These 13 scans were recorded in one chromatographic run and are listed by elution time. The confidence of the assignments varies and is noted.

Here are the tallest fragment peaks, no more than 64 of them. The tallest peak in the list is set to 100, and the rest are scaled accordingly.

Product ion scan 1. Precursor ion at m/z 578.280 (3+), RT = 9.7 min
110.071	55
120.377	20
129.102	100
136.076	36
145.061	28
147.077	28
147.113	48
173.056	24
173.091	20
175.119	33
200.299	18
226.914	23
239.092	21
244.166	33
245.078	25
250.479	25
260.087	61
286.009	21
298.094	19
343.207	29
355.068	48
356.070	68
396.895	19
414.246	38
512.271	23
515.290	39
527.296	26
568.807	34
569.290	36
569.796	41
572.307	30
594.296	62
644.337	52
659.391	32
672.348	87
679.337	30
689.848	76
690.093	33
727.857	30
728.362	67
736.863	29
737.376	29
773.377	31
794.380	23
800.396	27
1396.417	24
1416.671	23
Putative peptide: SGDEAEKK[GG]EETAAPR picked at isotope +1
Estimated probability: 0.70
Lower-ranked matches: SGDEAEK[GG]KEETAAPR picked at isotope +1 - 0.25
What each peak is (top candidate):
m/z 145.061: b2
m/z 175.119: y1
m/z 260.087: b3
m/z 343.207: y3
m/z 414.246: y4
m/z 515.290: y5
m/z 572.307: y9²⁺
m/z 644.337: y6
m/z 672.348: y11²⁺
m/z 727.857: y12-H2O²⁺
m/z 728.362: y12-NH3²⁺
m/z 736.863: y12²⁺
m/z 773.377: y7
m/z 794.380: y13²⁺

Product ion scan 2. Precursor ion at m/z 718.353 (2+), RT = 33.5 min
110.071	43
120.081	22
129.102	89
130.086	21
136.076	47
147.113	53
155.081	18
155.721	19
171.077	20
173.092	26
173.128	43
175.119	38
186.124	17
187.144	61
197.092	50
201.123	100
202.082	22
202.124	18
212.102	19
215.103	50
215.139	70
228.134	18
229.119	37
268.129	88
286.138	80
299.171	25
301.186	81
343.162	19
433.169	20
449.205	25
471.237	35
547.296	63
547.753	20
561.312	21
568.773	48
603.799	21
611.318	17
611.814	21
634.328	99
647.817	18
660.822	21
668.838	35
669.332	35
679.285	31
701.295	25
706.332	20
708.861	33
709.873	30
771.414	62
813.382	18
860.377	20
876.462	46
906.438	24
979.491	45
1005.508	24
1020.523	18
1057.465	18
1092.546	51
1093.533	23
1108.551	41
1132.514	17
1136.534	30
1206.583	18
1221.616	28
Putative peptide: DLNSEK[GG]SPFQR picked at isotope +1
Estimated probability: 0.99
Lower-ranked matches: none in contention
PTMs: a diglycine remnant of ubiquitin on K6 | Chemical formula: C60H95N19O22 | Bonds covered: 8 of 10
What each peak is:
m/z 120.081: immonium F
m/z 175.119: y1
m/z 201.123: a2
m/z 202.124: a2 13C
m/z 229.119: b2
m/z 343.162: b3
m/z 547.296: y4
m/z 603.799: y9²⁺
m/z 634.328: y5
m/z 876.462: y6
m/z 1005.508: y7
m/z 1092.546: y8
m/z 1132.514: b9
m/z 1206.583: y9

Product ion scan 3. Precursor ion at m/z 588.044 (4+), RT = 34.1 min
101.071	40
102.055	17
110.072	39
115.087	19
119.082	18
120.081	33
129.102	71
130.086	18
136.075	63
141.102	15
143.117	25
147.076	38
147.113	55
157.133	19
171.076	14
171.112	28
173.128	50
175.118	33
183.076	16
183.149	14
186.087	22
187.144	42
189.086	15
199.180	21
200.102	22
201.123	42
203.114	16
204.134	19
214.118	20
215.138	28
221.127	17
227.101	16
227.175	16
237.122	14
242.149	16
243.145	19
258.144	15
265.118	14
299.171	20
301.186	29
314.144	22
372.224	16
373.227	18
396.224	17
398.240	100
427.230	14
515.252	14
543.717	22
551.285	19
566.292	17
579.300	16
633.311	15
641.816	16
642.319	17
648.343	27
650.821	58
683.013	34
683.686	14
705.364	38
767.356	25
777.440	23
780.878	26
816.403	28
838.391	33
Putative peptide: K[GG]KDETKPEETPIASEFEQK picked at isotope +1
Estimated probability: 0.55
Lower-ranked matches: KKDETK[GG]PEETPIASEFEQK picked at isotope +1 - 0.25; anything else - 0.20
What each peak is (top candidate):
m/z 101.071: immonium Q
m/z 102.055: immonium E
m/z 120.081: immonium F
m/z 129.102: y1-H2O
m/z 130.086: y1-NH3
m/z 147.113: y1
m/z 258.144: y2-NH3
m/z 551.285: y4
m/z 566.292: y10-H2O²⁺
m/z 641.816: b10-H2O²⁺
m/z 642.319: b10-H2O²⁺ 13C
m/z 650.821: b10²⁺
m/z 767.356: y6
m/z 838.391: y7

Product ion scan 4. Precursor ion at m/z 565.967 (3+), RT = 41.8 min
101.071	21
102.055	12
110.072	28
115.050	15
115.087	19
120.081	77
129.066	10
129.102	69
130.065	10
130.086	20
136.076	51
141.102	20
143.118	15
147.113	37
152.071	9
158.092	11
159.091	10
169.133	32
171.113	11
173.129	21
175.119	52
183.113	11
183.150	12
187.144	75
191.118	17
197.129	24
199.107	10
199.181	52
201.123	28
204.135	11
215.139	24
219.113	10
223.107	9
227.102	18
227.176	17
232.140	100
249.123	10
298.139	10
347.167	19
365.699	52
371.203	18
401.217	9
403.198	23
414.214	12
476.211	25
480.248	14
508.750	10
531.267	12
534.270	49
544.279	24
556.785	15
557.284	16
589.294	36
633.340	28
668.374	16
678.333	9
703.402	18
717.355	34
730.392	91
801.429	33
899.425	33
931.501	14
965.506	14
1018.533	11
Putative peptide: LPTK[GG]NPEAPVMLDR picked at isotope +1
Estimated probability: 0.90
Lower-ranked matches: none in contention
PTMs: a diglycine remnant of ubiquitin on K4 | Chemical formula: C73H123N21O23S | Bonds covered: 6 of 13
What each peak is:
m/z 102.055: immonium E
m/z 158.092: y1-NH3
m/z 175.119: y1
m/z 183.150: a2
m/z 298.139: int(PEA)
m/z 365.699: y6²⁺
m/z 401.217: y7²⁺
m/z 534.270: y4
m/z 633.340: y5
m/z 668.374: b5
m/z 730.392: y6
m/z 801.429: y7
m/z 965.506: b8

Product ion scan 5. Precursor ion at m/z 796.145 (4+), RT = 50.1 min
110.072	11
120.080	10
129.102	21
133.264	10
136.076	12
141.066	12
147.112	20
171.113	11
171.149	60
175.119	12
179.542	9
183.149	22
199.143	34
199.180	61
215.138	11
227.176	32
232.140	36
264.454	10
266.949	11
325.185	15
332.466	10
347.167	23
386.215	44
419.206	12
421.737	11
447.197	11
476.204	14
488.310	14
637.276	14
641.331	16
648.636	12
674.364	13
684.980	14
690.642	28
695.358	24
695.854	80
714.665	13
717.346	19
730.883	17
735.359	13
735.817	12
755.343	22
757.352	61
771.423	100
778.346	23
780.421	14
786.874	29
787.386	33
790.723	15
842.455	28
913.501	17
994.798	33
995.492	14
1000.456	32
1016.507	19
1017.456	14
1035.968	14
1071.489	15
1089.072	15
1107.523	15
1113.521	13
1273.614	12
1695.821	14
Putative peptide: VVPINQDSDTKPK[GG]EETEGDAAAPADVIEK picked at isotope +1
Estimated probability: 0.50
Lower-ranked matches: VVPINQDSDTK[GG]PKEETEGDAAAPADVIEK picked at isotope +1 - 0.35
What each peak is (top candidate):
m/z 129.102: y1-H2O
m/z 147.112: y1
m/z 171.149: a2
m/z 199.143: b2
m/z 325.185: int(PIN)
m/z 386.215: y7²⁺
m/z 421.737: y8²⁺
m/z 488.310: y4
m/z 674.364: y6
m/z 771.423: y7
m/z 842.455: y8
m/z 913.501: y9
m/z 994.798: y27³⁺

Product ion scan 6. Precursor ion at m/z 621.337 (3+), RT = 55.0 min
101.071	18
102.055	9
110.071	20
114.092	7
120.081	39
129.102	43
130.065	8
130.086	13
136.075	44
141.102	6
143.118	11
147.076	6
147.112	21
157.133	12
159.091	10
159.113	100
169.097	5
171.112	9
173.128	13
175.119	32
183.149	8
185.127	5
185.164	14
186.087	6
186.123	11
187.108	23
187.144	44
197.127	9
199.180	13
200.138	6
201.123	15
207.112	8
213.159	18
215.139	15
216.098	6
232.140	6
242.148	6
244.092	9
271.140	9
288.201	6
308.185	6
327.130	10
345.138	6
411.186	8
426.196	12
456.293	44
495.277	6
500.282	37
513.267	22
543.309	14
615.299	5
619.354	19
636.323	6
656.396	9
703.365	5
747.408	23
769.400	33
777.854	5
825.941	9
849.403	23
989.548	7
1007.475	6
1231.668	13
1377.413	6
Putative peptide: SVNETVELK[GG]QYPALR picked at isotope +1
Estimated probability: 0.98
Lower-ranked matches: none in contention
PTMs: a diglycine remnant of ubiquitin on K9 | Chemical formula: C81H133N23O27 | Bonds covered: 8 of 14
What each peak is:
m/z 101.071: immonium Q
m/z 102.055: immonium E
m/z 136.075: immonium Y
m/z 159.113: a2
m/z 169.097: b2-H2O
m/z 175.119: y1
m/z 187.108: b2
m/z 288.201: y2
m/z 327.130: int(NET-H2O)
m/z 345.138: int(NET)
m/z 456.293: y4
m/z 495.277: y7²⁺
m/z 543.309: y8-NH3²⁺
m/z 619.354: y5
m/z 703.365: b11²⁺
m/z 747.408: y6
m/z 989.548: y7
m/z 1231.668: y9

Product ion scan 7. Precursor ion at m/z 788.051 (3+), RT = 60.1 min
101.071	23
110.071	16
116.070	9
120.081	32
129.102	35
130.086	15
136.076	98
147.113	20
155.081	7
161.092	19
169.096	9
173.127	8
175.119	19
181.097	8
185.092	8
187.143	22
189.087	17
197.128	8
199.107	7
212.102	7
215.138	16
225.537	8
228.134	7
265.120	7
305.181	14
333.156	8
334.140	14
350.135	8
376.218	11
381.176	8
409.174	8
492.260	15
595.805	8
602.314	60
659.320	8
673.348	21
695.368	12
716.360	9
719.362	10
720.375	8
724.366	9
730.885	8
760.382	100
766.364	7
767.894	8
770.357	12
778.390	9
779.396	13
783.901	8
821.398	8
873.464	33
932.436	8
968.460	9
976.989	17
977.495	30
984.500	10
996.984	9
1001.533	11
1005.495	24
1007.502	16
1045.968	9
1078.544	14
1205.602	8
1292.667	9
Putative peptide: TSYGPYGTK[GG]SGFQISAPEATGK picked at isotope +1
Estimated probability: 0.99
Lower-ranked matches: none in contention
PTMs: a diglycine remnant of ubiquitin on K9 | Chemical formula: C104H157N27O36 | Bonds covered: 13 of 21
What each peak is:
m/z 101.071: immonium Q
m/z 120.081: immonium F
m/z 129.102: y1-H2O
m/z 130.086: y1-NH3
m/z 136.076: immonium Y
m/z 147.113: y1
m/z 155.081: int(GP)
m/z 161.092: a2
m/z 169.096: int(AP)
m/z 189.087: b2
m/z 305.181: y3
m/z 333.156: int(GFQ)
m/z 334.140: b3-H2O
m/z 376.218: y4
m/z 381.176: a4
m/z 409.174: b4
m/z 492.260: y10-H2O²⁺
m/z 602.314: y6
m/z 673.348: y7
m/z 760.382: y8
m/z 767.894: y14²⁺
m/z 873.464: y9
m/z 976.989: y18²⁺
m/z 977.495: y18²⁺ 13C
m/z 984.500: y10-NH3
m/z 996.984: y19-NH3²⁺
m/z 1001.533: y10
m/z 1005.495: y19²⁺
m/z 1205.602: y12

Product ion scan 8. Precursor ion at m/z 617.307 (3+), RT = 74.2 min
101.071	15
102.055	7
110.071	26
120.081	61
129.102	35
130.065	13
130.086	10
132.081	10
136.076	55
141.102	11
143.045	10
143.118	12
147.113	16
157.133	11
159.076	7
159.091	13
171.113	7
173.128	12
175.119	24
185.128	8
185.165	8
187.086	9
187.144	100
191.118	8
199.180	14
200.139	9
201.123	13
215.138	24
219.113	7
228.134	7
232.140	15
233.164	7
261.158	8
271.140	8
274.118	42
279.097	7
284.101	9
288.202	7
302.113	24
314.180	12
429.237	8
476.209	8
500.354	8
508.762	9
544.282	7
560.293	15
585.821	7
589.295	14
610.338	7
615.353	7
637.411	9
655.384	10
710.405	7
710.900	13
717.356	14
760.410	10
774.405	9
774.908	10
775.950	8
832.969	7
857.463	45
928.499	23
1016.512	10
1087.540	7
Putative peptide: DWYDVK[GG]APSIFTHR picked at isotope +1
Estimated probability: 0.99
Lower-ranked matches: none in contention
PTMs: a diglycine remnant of ubiquitin on K6 | Chemical formula: C85H121N23O24 | Bonds covered: 7 of 13
What each peak is:
m/z 110.071: immonium H
m/z 120.081: immonium F
m/z 136.076: immonium Y
m/z 159.091: immonium W
m/z 175.119: y1
m/z 274.118: a2
m/z 284.101: b2-H2O
m/z 302.113: b2
m/z 429.237: y7²⁺
m/z 560.293: y4
m/z 585.821: y9²⁺
m/z 760.410: y6
m/z 774.405: y12²⁺
m/z 774.908: y12²⁺ 13C
m/z 857.463: y7
m/z 928.499: y8

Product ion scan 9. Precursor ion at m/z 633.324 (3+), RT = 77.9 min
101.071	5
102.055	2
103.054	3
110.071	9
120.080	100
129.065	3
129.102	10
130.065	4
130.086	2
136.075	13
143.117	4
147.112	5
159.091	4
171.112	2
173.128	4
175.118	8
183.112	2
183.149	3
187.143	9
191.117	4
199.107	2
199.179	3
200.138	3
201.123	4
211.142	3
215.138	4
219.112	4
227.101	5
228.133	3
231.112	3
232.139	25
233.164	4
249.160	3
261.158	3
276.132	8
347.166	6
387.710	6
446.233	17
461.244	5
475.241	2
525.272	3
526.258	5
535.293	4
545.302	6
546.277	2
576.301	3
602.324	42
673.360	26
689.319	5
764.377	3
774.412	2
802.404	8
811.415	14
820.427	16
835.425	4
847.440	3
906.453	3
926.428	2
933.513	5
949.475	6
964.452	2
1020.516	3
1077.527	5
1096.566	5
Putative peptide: AGFPEGK[GG]YLFAGVVDGR picked at isotope +1
Estimated probability: 0.99
Lower-ranked matches: none in contention
PTMs: a diglycine remnant of ubiquitin on K7 | Chemical formula: C87H129N23O25 | Bonds covered: 12 of 16
What each peak is:
m/z 101.071: a2
m/z 102.055: immonium E
m/z 120.080: immonium F
m/z 129.065: b2
m/z 136.075: immonium Y
m/z 175.118: y1
m/z 191.117: int(FA-CO)
m/z 199.107: int(PE-CO)
m/z 219.112: int(FA)
m/z 227.101: int(PE)
m/z 228.133: int(AGV)
m/z 232.139: y2
m/z 233.164: int(LF-CO)
m/z 261.158: int(LF)
m/z 276.132: b3
m/z 347.166: y3
m/z 446.233: y4
m/z 526.258: int(PEGK[GG])
m/z 545.302: y5
m/z 602.324: y6
m/z 673.360: y7
m/z 689.319: int(PEGK[GG]Y)
m/z 802.404: y14-H2O²⁺
m/z 811.415: y14²⁺
m/z 820.427: y8
m/z 933.513: y9
m/z 964.452: b8
m/z 1077.527: b9
m/z 1096.566: y10

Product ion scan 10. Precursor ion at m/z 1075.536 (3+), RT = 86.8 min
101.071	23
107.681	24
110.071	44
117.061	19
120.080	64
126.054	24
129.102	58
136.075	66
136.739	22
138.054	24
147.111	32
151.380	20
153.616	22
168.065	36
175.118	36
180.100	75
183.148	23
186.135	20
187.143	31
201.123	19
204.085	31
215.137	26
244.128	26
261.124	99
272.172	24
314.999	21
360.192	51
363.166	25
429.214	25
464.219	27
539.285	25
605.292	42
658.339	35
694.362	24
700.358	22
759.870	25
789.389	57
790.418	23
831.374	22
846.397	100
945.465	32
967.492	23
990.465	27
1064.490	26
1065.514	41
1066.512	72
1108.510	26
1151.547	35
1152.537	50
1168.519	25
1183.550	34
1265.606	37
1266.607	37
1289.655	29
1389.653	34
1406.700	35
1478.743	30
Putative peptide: IM[Oxidation]VSQADDVAGIISSK[GG]AGLQYVGPDLDAMK picked at isotope +2
Estimated probability: 0.55
Lower-ranked matches: IM[Oxidation]VSQ[Deamidated]ADDVAGIISSK[GG]AGLQYVGPDLDAMK picked at isotope +1 - 0.30; anything else - 0.15
What each peak is (top candidate):
m/z 101.071: immonium Q
m/z 129.102: y1-H2O
m/z 136.075: immonium Y
m/z 147.111: y1
m/z 261.124: b2
m/z 360.192: b3
m/z 429.214: b4-H2O
m/z 464.219: y4
m/z 789.389: y7
m/z 846.397: y8
m/z 945.465: y9
m/z 1108.510: y10
m/z 1389.653: y13-NH3
m/z 1406.700: y13

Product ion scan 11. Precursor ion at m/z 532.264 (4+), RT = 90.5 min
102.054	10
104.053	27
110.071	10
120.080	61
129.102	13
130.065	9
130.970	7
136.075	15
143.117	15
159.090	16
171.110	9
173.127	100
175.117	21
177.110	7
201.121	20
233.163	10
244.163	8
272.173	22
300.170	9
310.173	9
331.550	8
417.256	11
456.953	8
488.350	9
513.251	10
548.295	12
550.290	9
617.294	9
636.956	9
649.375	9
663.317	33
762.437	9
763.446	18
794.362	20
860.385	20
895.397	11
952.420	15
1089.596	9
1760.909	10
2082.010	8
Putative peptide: SLLDHFFAELGTMDMK[GG]R picked at isotope +1
Estimated probability: 0.99
Lower-ranked matches: none in contention
PTMs: a diglycine remnant of ubiquitin on K16 | Chemical formula: C93H145N25O28S2 | Bonds covered: 8 of 16
What each peak is:
m/z 102.054: immonium E
m/z 104.053: immonium M
m/z 110.071: immonium H
m/z 120.080: immonium F
m/z 143.117: int(LG-CO)
m/z 171.110: int(LG)
m/z 173.127: a2
m/z 175.117: y1
m/z 201.121: b2
m/z 417.256: y2
m/z 548.295: y3
m/z 663.317: y4
m/z 794.362: y5
m/z 895.397: y6
m/z 952.420: y7

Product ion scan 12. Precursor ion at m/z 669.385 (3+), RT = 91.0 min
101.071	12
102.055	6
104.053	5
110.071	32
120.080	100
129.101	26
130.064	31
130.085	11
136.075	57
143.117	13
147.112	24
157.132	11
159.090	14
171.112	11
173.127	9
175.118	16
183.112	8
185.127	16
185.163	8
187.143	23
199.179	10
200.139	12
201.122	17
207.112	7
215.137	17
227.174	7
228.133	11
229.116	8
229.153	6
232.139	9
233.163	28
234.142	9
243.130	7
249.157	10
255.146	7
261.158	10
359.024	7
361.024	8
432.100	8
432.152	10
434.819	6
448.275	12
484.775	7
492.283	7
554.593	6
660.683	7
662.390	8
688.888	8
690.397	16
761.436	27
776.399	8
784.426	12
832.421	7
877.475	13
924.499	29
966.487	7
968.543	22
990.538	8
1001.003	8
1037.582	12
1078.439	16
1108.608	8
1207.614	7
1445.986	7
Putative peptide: NSK[GG]VQILALYALETLSK picked at isotope +1
Estimated probability: 0.99
Lower-ranked matches: none in contention
PTMs: a diglycine remnant of ubiquitin on K3 | Chemical formula: C90H153N23O28 | Bonds covered: 9 of 16
What each peak is:
m/z 101.071: immonium Q
m/z 102.055: immonium E
m/z 129.101: y1-H2O
m/z 130.085: y1-NH3
m/z 136.075: immonium Y
m/z 147.112: y1
m/z 234.142: y2
m/z 448.275: y4
m/z 484.775: b8²⁺
m/z 690.397: y6
m/z 761.436: y7
m/z 784.426: b6
m/z 924.499: y8
m/z 968.543: b8
m/z 1037.582: y9
m/z 1108.608: y10

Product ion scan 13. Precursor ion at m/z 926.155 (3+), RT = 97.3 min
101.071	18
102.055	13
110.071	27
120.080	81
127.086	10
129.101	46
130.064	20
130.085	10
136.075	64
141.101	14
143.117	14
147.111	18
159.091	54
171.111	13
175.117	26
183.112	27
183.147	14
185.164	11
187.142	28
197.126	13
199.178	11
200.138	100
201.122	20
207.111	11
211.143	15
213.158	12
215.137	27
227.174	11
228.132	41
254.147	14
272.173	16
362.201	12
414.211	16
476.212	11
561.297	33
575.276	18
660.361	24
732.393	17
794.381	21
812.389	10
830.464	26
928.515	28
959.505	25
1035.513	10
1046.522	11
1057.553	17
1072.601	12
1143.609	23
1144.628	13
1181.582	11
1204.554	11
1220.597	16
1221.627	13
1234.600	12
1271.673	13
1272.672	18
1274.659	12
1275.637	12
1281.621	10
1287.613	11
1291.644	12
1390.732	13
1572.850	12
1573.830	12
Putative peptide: NIWANDFAASLSTLQALEGIVGK[GG]DK picked at isotope +1
Estimated probability: 0.60
Lower-ranked matches: NIWAN[Deamidated]DFAASLSTLQALEGIVGK[GG]DK - 0.25; anything else - 0.15
What each peak is (top candidate):
m/z 101.071: immonium Q
m/z 102.055: immonium E
m/z 120.080: immonium F
m/z 129.101: y1-H2O
m/z 130.085: y1-NH3
m/z 147.111: y1
m/z 159.091: immonium W
m/z 200.138: a2
m/z 228.132: b2
m/z 414.211: b3
m/z 561.297: y4
m/z 660.361: y5
m/z 830.464: y7
m/z 959.505: y8
m/z 1072.601: y9
m/z 1143.609: y10
m/z 1271.673: y11
m/z 1272.672: y11 13C
m/z 1274.659: y23²⁺
m/z 1572.850: y14

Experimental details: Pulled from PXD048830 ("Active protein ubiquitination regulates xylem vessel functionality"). The sample analysed here came from Arabidopsis thaliana. Arabidopsis seedlings carrying inducible VND7-VP16-GR, vector control, and seiv6 or seiv9 suppressor mutants were treated with dexamethasone or DMSO for 6 h. Ubiquitinated peptides were enriched and profiled to see how VND7 induction changes ubiquitination and how seiv mutations disturb it. Recorded for this sample: material: seedling; treatment: dexamethasone (DEX); dose: 10 uM; time: 6 h; medium: Murashige and Skoog medium; extract: ubiquitin remnant (K-ε-GG) peptide immunoprecipitation. Enzymatic digestion was performed using trypsin. Instrument used: Q Exactive Plus. Fragmentation used: HCD.